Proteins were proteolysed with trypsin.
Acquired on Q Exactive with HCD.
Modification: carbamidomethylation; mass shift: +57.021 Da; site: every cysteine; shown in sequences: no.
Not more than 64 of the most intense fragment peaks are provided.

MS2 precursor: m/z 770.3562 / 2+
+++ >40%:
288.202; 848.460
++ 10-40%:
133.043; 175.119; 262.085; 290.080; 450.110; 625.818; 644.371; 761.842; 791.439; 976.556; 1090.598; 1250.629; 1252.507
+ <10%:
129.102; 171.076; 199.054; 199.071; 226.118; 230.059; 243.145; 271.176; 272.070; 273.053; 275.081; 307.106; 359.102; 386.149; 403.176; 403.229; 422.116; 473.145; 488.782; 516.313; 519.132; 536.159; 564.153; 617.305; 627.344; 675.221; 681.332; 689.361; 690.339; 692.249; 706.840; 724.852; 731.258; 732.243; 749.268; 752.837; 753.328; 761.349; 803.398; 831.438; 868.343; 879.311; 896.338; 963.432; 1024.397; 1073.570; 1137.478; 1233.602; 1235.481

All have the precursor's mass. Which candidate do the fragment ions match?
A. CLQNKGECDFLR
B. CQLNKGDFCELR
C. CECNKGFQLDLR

CECNKGFQLDLR, labeled C.

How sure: secure
Marked peaks:
a1+ 133.043
y1+ 175.119
internal-NK 243.145
a2+ 262.085
y2-NH3+ 271.176
b2-H2O+ 272.070
internal-CN 275.081
y2+ 288.202
b2+ 290.080
internal-CNK 403.176
y3+ 403.229
a3+ 422.116
b3+ 450.110
y8++ 488.782
y4+ 516.313
a4+ 536.159
b4+ 564.153
y10-NH3++ 617.305
y10++ 625.818
y5-NH3+ 627.344
y5+ 644.371
b5-NH3+ 675.221
y11-H2O++ 681.332
y11++ 690.339
b5+ 692.249
b6-H2O+ 731.258
b6-NH3+ 732.243
b6+ 749.268
prec-H2O++ 761.349
prec-NH3++ 761.842
y6+ 791.439
y7-NH3+ 831.438
y7+ 848.460
a7+ 868.343
b7-NH3+ 879.311
b7+ 896.338
y8+ 976.556
b8+ 1024.397
y9-NH3+ 1073.570
y9+ 1090.598
b9+ 1137.478
y10-NH3+ 1233.602
b10-NH3+ 1235.481
y10+ 1250.629
b10+ 1252.507